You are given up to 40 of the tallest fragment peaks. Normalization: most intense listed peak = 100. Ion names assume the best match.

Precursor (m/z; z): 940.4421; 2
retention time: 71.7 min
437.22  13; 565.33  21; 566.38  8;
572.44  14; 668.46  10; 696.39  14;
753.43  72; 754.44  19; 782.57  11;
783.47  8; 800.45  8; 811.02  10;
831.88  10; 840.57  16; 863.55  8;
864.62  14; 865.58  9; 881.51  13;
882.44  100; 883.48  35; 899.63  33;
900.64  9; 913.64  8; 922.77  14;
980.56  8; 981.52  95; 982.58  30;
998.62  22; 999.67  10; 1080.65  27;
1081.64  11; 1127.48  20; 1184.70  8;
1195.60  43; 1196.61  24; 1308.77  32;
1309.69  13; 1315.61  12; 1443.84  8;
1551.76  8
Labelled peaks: y3 437.22, y4 565.33, y5 696.39, y6 753.43, y7 882.44, y8 981.52, y9 1080.65, y10 1195.60, y11 1308.77, y13 1551.76, y14^2+ 840.57, b5 572.44, b7 800.45, b8 899.63, b9 998.62, b10 1127.48, b11 1184.70, b12 1315.61, b13 1443.84, b6-17 668.46, b7-18 782.57, b8-18 881.51, b9-18 980.56, y4 iso1 566.38, y6 iso1 754.44, y7 iso1 883.48, b8 iso1 900.64, y8 iso1 982.58, b9 iso1 999.67, y9 iso1 1081.64, y10 iso1 1196.61, y11 iso1 1309.69
Peptide candidates:
  SLQNELDVVEGMQFDR (almost certain, 99%)
PTMs: none; Calculated monoisotopic mass: 1878.8782 Da; Error: -4.5 ppm; Explained intensity: 90%; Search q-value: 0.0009

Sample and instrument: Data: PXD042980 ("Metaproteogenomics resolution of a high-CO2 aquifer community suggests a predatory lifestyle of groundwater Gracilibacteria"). Sample details: organism: groundwater microbial community; material: filtered groundwater biomass; setting: high-CO2 cold-water geyser groundwater; extract: SDS protein extract, in-gel tryptic digest. Cleavage enzyme: trypsin. Tandem mass spectra were obtained on LTQ Orbitrap Elite by means of CID fragmentation. Fragment m/z values are accurate only to about 0.5.